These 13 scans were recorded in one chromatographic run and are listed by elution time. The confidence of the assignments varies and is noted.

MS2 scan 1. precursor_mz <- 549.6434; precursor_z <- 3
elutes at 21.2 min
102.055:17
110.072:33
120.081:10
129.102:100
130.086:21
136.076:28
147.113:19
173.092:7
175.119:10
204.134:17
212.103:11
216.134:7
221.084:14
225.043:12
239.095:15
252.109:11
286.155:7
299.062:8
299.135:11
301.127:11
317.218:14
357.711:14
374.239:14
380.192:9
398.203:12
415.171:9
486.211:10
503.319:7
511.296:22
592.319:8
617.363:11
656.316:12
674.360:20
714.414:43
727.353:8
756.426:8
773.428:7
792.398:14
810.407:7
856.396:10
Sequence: KEM(+15.99)VTSKLPNSVLGK
Conf.: good
Not ruled out: none close
Precursor mass error: +0.7 ppm
Matched intensity: 47%
Protein: EH domain-containing protein 4 (EHD4, Q9H223)
Protein positions: 472-486
Taxon: Homo sapiens
Precursor neutral mass: 1645.908 Da
Order taken from the database: K1-L8, S11-V12
Matched peaks:
102.06 → immonium E
129.10 → y1-H2O
130.09 → y1-NH3
147.11 → y1
204.13 → y2
299.14 → int(PNS)
317.22 → y3
357.71 → y7++
398.20 → int(PNSV)
503.32 → y5
617.36 → y6
714.41 → y7
756.43 → b7-CH4SO

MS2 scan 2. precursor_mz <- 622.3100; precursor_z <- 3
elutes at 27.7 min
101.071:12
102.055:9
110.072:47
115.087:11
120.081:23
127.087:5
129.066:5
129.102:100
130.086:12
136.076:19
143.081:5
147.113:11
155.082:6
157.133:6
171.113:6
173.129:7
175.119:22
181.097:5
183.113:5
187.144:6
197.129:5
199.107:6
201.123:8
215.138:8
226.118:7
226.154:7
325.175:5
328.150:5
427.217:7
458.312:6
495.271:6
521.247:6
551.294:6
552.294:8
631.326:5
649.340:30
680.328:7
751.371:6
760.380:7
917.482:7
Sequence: AAPTEVLSM(+15.99)TAQPGPGHGK
Conf.: good
Not ruled out: none close
Precursor mass error: -3.6 ppm
Matched intensity: 58%
Protein: Phosphatidylinositol 4-phosphate 5-kinase type-1 gamma (PIP5K1C, O60331)
Protein positions: 38-56
Taxon: Homo sapiens
Precursor neutral mass: 1863.908 Da
Order taken from the database: P3-Q12, P15-G18
Matched peaks:
101.07 → immonium Q
102.06 → immonium E
110.07 → immonium H
115.09 → a2
129.10 → y1-H2O
130.09 → y1-NH3
143.08 → b2
147.11 → y1
325.18 → y7++
328.15 → int(PTE)
427.22 → int(PTEV)
495.27 → y5
552.29 → y6
649.34 → y7
760.38 → y8-NH3

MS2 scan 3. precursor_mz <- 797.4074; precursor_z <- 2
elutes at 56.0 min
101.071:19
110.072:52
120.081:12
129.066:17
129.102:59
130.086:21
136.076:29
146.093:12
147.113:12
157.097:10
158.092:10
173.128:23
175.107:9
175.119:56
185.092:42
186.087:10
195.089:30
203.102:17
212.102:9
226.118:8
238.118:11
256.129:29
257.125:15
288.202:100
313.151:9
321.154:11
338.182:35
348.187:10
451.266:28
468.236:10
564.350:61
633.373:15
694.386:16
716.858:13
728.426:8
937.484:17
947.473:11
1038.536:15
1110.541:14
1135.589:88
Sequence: TTAGQPTGWYKDLR
Conf.: firm
Not ruled out: none close
Precursor mass error: +3.5 ppm
Matched intensity: 52%
Protein: N-sulphoglucosamine sulphohydrolase (SGSH, P51688)
Protein positions: 415-428
Taxon: Homo sapiens
Precursor neutral mass: 1592.800 Da
Order taken from the database: A3-Q5, G8-W9, Y10-D12
Matched peaks:
101.07 → immonium Q
129.07 → int(AG)
136.08 → immonium Y
158.09 → y1-NH3
175.11 → a2
175.12 → y1
185.09 → b2-H2O
186.09 → int(GQ)
203.10 → b2
226.12 → int(QP)
256.13 → b3-H2O
257.13 → int(AGQ)
288.20 → y2
313.15 → b4-H2O
694.39 → y5
937.48 → y7
1038.54 → y8
1135.59 → y9

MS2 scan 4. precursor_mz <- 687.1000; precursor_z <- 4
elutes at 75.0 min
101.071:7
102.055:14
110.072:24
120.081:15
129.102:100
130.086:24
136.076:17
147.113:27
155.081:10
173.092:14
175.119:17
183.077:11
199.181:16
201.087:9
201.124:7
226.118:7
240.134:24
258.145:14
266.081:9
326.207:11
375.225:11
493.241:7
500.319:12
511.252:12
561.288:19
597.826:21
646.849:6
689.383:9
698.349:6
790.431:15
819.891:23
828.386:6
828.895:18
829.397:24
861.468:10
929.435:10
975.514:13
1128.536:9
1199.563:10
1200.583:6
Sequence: EAEKAAQTAERLDQDINATKADVEK at M+1
Conf.: good
Not ruled out: none close
Matched intensity: 61%
Protein: Cdc42-interacting protein 4 (TRIP10, Q15642)
Protein positions: 147-171
Taxon: Homo sapiens
Precursor neutral mass: 2744.371 Da (M+1 peak)
Order taken from the database: E1-A2, E3-D15, A21-D22, V23-E24
Matched peaks:
101.07 → immonium Q
102.06 → a1
129.10 → y1-H2O
130.09 → y1-NH3
147.11 → y1
173.09 → a2
183.08 → b2-H2O
201.09 → b2
258.15 → y2-H2O
375.23 → y3
511.25 → b5-H2O
561.29 → y5
689.38 → y6
698.35 → b13-H2O++
790.43 → y7
819.89 → b15-H2O++
828.90 → b15++
829.40 → b15++ M+1
861.47 → y8
975.51 → y9

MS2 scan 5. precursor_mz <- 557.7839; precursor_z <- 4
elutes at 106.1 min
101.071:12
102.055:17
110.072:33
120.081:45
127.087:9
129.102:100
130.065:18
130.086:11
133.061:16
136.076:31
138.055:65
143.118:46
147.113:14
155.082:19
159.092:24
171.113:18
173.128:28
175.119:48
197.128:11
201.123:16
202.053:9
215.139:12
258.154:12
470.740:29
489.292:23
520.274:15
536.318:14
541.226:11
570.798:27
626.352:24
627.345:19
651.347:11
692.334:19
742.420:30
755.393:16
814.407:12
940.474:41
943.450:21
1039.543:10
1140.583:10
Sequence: AM(+15.99)DDGVKELLTVGQEHWKR
Conf.: good
Not ruled out: none close
Precursor mass error: +0.4 ppm
Matched intensity: 40%
Protein: Sorting nexin-9 (SNX9, Q9Y5X1)
Protein positions: 408-426
Taxon: Homo sapiens
Precursor neutral mass: 2227.106 Da
Order taken from the database: A1-L9, G13-Q14, W17-K18
Matched peaks:
101.07 → immonium Q
102.06 → immonium E
110.07 → immonium H
155.08 → b2-CH4SO
159.09 → immonium W
175.12 → y1
470.74 → y7++
489.29 → y3
520.27 → y8++
541.23 → b6-CH4SO
570.80 → y9++
626.35 → y4
627.35 → y10++
755.39 → y5
940.47 → y7
1039.54 → y8
1140.58 → y9

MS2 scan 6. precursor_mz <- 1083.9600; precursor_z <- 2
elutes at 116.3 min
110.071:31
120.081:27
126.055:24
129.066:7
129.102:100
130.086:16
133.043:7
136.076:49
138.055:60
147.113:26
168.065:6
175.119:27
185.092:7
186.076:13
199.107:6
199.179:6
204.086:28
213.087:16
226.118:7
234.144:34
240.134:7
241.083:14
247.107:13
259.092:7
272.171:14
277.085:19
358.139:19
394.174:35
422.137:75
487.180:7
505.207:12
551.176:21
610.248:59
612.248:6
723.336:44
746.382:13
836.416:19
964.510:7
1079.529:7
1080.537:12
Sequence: QYMEEEN(+0.98)YDKIISEC(+57.02)SK
Conf.: fair
Not ruled out: Q(+0.98)YMEEENYDKIISEC(+57.02)SK (speculative); QYMEEENYDKIISEC(+57.02)SK at M+1 (speculative)
Protein: Mitochondrial import receptor subunit TOM70 (TOMM70, O94826)
Protein positions: 303-319
Taxon: Homo sapiens
Precursor neutral mass: 2165.905 Da
Matched peaks for the leading candidate:
129.10 → y1-H2O
130.09 → y1-NH3
133.04 → immonium C(cam)
136.08 → immonium Y
147.11 → y1
234.14 → y2
394.17 → y3
505.21 → y4-H2O
610.25 → y5
723.34 → y6
836.42 → y7
964.51 → y8
1079.53 → y9

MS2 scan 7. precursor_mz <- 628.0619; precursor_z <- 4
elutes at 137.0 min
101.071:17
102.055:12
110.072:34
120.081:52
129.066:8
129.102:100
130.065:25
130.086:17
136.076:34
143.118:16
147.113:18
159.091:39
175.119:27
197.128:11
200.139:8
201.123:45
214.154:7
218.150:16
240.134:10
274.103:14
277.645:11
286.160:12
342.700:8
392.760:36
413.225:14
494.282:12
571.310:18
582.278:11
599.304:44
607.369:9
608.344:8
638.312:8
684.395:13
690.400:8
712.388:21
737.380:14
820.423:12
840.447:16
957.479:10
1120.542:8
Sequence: QRQWIQISDAVYHM(+15.99)VYEQAK
Conf.: good
Not ruled out: none close
Precursor mass error: -1.4 ppm
Matched intensity: 68%
Protein: Protein Niban 2 (NIBAN2, Q96TA1)
Protein positions: 265-284
Taxon: Homo sapiens
Precursor neutral mass: 2508.218 Da
Order taken from the database: Q1-Q3, I7-M14, Y16-Q18
Matched peaks:
101.07 → a1
102.06 → immonium E
110.07 → immonium H
129.10 → y1-H2O
130.09 → y1-NH3
136.08 → immonium Y
147.11 → y1
159.09 → immonium W
200.14 → y2-H2O
201.12 → y2-NH3
218.15 → y2
274.10 → int(SDA)
413.23 → b3
571.31 → a4
582.28 → b4-NH3
599.30 → b4
638.31 → y5
684.40 → a5
712.39 → b5
737.38 → y6
820.42 → y7-CH4SO
840.45 → b6
957.48 → y8-CH4SO
1120.54 → y9-CH4SO

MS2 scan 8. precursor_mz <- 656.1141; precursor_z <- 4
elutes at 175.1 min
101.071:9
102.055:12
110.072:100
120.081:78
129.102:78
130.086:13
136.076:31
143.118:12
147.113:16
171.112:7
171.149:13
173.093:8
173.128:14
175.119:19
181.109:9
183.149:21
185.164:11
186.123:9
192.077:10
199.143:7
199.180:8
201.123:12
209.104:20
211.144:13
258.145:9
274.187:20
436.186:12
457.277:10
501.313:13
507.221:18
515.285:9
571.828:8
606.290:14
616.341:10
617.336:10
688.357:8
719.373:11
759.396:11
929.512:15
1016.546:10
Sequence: AHGVRFIFTLVGGHISPLLVAC(+57.02)EK
Conf.: good
Not ruled out: none close
Precursor mass error: -1.5 ppm
Matched intensity: 71%
Protein: 2-hydroxyacyl-CoA lyase 2 (ILVBL, A1L0T0)
Protein positions: 64-87
Taxon: Homo sapiens
Precursor neutral mass: 2620.427 Da
Order taken from the database: A1-H2, G3-T9, V11-I15, P17-L18, C22-E23
Matched peaks:
102.06 → immonium E
110.07 → immonium H
120.08 → immonium F
129.10 → y1-H2O
130.09 → y1-NH3
143.12 → int(VA-CO)
147.11 → y1
171.11 → int(VA)
173.13 → int(IS-CO)
181.11 → a2
183.15 → int(PL-CO)
201.12 → int(IS)
209.10 → b2
211.14 → int(PL)
258.15 → y2-H2O
436.19 → y3
507.22 → y4
515.29 → b9++
571.83 → b10++
606.29 → y5
719.37 → y6
929.51 → y8
1016.55 → y9

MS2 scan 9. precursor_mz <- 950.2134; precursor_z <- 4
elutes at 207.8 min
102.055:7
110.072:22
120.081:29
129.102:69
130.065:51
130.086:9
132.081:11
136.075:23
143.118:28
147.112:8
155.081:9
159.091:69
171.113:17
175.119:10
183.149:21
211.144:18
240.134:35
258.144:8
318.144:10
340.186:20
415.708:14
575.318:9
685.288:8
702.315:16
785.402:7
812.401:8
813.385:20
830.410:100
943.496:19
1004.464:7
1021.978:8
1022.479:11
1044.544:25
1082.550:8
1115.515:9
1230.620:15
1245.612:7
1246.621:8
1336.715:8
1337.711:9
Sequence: AVEKFGEENIEVYHSYFWPLEWTIPSRDNNK
Conf.: good
Not ruled out: none close
Precursor mass error: +2.2 ppm
Matched intensity: 79%
Protein: Thioredoxin reductase 1, cytoplasmic (TXNRD1, Q16881)
Protein positions: 540-570
Taxon: Homo sapiens
Precursor neutral mass: 3796.824 Da
Order taken from the database: A1-V2, E3-F5, G6-N9, I10-F17, P19-E21, P25-N30
Matched peaks:
102.06 → immonium E
110.07 → immonium H
120.08 → immonium F
129.10 → y1-H2O
130.09 → y1-NH3
136.08 → immonium Y
143.12 → a2
147.11 → y1
159.09 → immonium W
171.11 → b2
183.15 → int(PL-CO)
211.14 → int(PL)
240.13 → int(EK-H2O)
258.14 → int(EK)
340.19 → int(PLE)
415.71 → y7++
575.32 → b5
785.40 → y13++
812.40 → y7-H2O
813.39 → y7-NH3
830.41 → y7
943.50 → y8
1004.46 → b9
1021.98 → b17++
1022.48 → b17++ M+1
1044.54 → y9
1230.62 → y10

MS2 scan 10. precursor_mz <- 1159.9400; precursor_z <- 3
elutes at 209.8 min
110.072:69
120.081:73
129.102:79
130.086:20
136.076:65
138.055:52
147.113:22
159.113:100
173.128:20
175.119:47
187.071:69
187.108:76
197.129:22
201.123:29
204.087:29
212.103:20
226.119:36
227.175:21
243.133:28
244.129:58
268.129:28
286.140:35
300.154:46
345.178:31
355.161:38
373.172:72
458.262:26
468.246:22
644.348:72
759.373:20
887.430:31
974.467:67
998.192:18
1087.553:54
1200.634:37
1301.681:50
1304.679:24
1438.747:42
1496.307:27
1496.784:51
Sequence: SVGELPSTVESLQKVQEQVHTLLSQDQAQAAR at M+1
Conf.: tentative
Not ruled out: SVGELPSTVESLQKVQ(+0.98)EQVHTLLSQDQAQAAR (speculative); SVGELPSTVESLQ(+0.98)KVQEQVHTLLSQDQAQAAR (speculative); SVGELPSTVESLQKVQEQ(+0.98)VHTLLSQDQAQAAR (speculative)
Protein: Cytoskeleton-associated protein 4 (CKAP4, Q07065)
Protein positions: 492-523
Taxon: Homo sapiens
Precursor neutral mass: 3476.798 Da (M+1 peak)
Matched peaks for the leading candidate:
110.07 → immonium H
159.11 → a2
173.13 → int(TV-CO)
175.12 → y1
187.07 → int(GE)
187.11 → b2
201.12 → int(TV)
226.12 → b3-H2O
227.18 → int(LL)
243.13 → int(EL)
244.13 → b3
268.13 → int(VGE-H2O)
286.14 → int(VGE)
300.15 → int(GEL)
345.18 → a4
355.16 → b4-H2O
373.17 → b4
468.25 → b5-H2O
644.35 → y6
759.37 → y7
887.43 → y8
974.47 → y9
1087.55 → y10
1200.63 → y11
1301.68 → y12
1438.75 → y13

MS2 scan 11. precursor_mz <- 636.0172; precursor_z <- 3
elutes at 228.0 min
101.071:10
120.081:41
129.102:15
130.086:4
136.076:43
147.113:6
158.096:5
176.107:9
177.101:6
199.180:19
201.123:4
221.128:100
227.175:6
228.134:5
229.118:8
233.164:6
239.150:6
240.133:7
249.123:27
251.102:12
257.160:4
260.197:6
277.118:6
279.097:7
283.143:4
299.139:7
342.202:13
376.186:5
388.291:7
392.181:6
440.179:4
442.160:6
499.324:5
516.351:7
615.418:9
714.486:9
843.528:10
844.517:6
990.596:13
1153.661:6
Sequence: TFIIDYYFEVVQKLK
Conf.: firm
Not ruled out: none close
Precursor mass error: +0.5 ppm
Matched intensity: 88%
Protein: Copine-3 (CPNE3, O75131)
Protein positions: 62-76
Taxon: Homo sapiens
Precursor neutral mass: 1905.030 Da
Order taken from the database: T1-F2, I3-Y6
Matched peaks:
101.07 → immonium Q
120.08 → immonium F
129.10 → y1-H2O
130.09 → y1-NH3
136.08 → immonium Y
147.11 → y1
199.18 → int(II-CO)
201.12 → int(ID-CO)
221.13 → a2
227.18 → int(II)
228.13 → int(VQ)
229.12 → int(ID)
249.12 → b2
251.10 → int(DY-CO)
257.16 → int(QK)
260.20 → y2
277.12 → int(FE)
279.10 → int(DY)
342.20 → int(IID)
376.19 → int(FEV)
388.29 → y3
392.18 → int(IDY)
440.18 → int(YFE)
442.16 → int(DYY)
499.32 → y4-NH3
516.35 → y4
615.42 → y5
714.49 → y6
843.53 → y7
990.60 → y8
1153.66 → y9

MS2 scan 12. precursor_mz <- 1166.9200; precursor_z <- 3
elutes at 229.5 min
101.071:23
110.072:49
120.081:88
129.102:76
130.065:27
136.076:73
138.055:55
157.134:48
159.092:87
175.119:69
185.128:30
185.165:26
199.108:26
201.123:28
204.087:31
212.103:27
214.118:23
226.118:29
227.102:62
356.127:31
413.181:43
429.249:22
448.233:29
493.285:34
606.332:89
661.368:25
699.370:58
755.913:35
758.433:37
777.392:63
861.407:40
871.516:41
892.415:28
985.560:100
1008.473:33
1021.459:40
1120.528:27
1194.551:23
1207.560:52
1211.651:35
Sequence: AVVHTHLLNPEWLVN(+0.98)YFGSLSVEDSLEC(+57.02)LR
Conf.: tentative
Not ruled out: AVVHTHLLNPEWLVNYFGSLSVEDSLEC(+57.02)LR at M+1 (speculative)
The 1 Da shift has two readings: isotope or deamidation.
Protein: Clathrin heavy chain 1 (CLTC, Q00610)
Protein positions: 639-668
Taxon: Homo sapiens
Precursor neutral mass: 3497.738 Da
Matched peaks for the leading candidate:
110.07 → immonium H
120.08 → immonium F
136.08 → immonium Y
159.09 → immonium W
175.12 → y1
199.11 → int(PE-CO)
201.12 → int(SL)
212.10 → int(NP)
227.10 → int(PE)
413.18 → int(PEW)
448.23 → y3
493.29 → b9++
606.33 → b11++
699.37 → b12++
755.91 → b13++
758.43 → b7
777.39 → y6
871.52 → b8
892.42 → y7
985.56 → b9
1021.46 → y8
1120.53 → y9
1207.56 → y10
1211.65 → b11

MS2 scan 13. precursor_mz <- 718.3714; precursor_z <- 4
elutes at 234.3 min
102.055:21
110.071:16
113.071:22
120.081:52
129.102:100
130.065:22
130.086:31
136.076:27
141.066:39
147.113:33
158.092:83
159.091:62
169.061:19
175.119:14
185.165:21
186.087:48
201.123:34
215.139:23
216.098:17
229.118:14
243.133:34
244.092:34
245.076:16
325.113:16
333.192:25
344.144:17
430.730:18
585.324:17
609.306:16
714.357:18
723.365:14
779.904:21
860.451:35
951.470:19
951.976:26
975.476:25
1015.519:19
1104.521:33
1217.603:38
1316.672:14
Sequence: NANELSVLKDEVLEVLEDGRQWWK
Conf.: firm
Not ruled out: none close
Precursor mass error: -1.6 ppm
Matched intensity: 79%
Protein: Epidermal growth factor receptor kinase substrate 8-like protein 2 (EPS8L2, Q9H6S3)
Protein positions: 507-530
Taxon: Homo sapiens
Precursor neutral mass: 2869.456 Da
Order taken from the database: N1-A2, N3-L8, D10-V12, G19-W22
Matched peaks:
102.06 → immonium E
129.10 → y1-H2O
130.09 → y1-NH3
147.11 → y1
158.09 → a2
159.09 → immonium W
169.06 → b2-NH3
186.09 → b2
201.12 → int(LS)
215.14 → int(EL-CO)
216.10 → int(NE-CO)
229.12 → int(EV)
243.13 → int(EL)
244.09 → int(NE)
245.08 → int(DE)
333.19 → y2
344.14 → int(DEV)
430.73 → y6++
609.31 → y9++
714.36 → y11-H2O++
723.37 → y11++
779.90 → y12++
860.45 → y6
951.47 → y15++
951.98 → y15++ M+1
975.48 → y7
1015.52 → y16++
1104.52 → y8
1217.60 → y9
1316.67 → y10

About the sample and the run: Species of origin: Homo sapiens. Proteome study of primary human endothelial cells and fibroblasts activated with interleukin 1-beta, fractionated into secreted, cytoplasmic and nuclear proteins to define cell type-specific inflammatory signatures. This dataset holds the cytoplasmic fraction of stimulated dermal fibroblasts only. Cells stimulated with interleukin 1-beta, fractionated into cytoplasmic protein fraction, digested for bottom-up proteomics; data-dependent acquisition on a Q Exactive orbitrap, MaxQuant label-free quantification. Sample conditions: material: primary fibroblasts; treatment: interleukin 1-beta; extract: cytoplasmic fraction; method: Q Exactive, data-dependent, label-free. For digestion, trypsin was used. These are HCD spectra.